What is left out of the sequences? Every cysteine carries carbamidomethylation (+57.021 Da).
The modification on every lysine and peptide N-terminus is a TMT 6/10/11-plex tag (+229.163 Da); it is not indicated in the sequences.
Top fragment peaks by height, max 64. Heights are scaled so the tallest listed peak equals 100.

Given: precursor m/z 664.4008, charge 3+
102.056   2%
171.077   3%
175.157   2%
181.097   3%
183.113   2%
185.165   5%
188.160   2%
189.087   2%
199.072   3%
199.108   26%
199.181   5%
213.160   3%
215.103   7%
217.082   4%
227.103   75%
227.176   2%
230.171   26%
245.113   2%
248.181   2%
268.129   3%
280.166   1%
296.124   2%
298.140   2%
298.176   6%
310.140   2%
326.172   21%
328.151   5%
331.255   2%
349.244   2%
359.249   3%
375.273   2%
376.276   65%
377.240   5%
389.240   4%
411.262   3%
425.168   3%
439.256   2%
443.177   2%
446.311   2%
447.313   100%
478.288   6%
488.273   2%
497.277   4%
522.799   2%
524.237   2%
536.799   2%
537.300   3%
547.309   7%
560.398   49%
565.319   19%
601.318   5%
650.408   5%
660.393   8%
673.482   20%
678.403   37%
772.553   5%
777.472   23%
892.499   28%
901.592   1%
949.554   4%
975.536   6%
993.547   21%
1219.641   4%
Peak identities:
- 376.276: y1
- 447.313: y2
- 560.398: y3
- 673.482: y4
- 772.553: y5
- 901.592: y6
- 377.240: b1
- 478.288: b2
- 565.319: b3
- 678.403: b4
- 777.472: b5
- 892.499: b6
- 993.547: b7
- 1219.641: b9
- 359.249: y1-NH3
- 547.309: b3-H2O
- 660.393: b4-H2O
- 975.536: b7-H2O
- 349.244: a1
- 650.408: a4
- 171.077: int(TS-H2O)
- 181.097: int(TP-H2O)
- 185.165: int(IV-CO)
- 189.087: int(TS)
- 199.072: int(DT-H2O)
- 199.108: int(TP)
- 199.181: int(IL-CO)
- 213.160: int(IV)
- 215.103: int(VD)
- 217.082: int(DT)
- 227.103: int(PE)
- 227.176: int(IL)
- 310.140: int(TPE-H2O)
- 326.172: int(PEV)
- 328.151: int(TPE)
- 439.256: int(PEVI)
- 443.177: int(DTPE)
- 102.056: imm. E
- 230.171: tag ion
Proposed peptides:
  FTSIVDTPEVILAK, very strong, 99%
Explained intensity: 91%
Bonds covered: 13 of 13
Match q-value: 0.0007
Organism: Mus musculus
Neutral mass: 1990.181 Da
Stretches of unproven order: none

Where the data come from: Taxonomy: Mus musculus. The sample: strain: C57BL/6 background; material: tibialis anterior muscle; health: mixed: healthy and Duchenne muscular dystrophy models; multiplexed genotypes: wild type, mdx, mdx52 (3 mice each); fraction: IEF fraction 41. Enzymatic digestion was performed using trypsin. Instrument used: Q Exactive. Fragmentation used: HCD.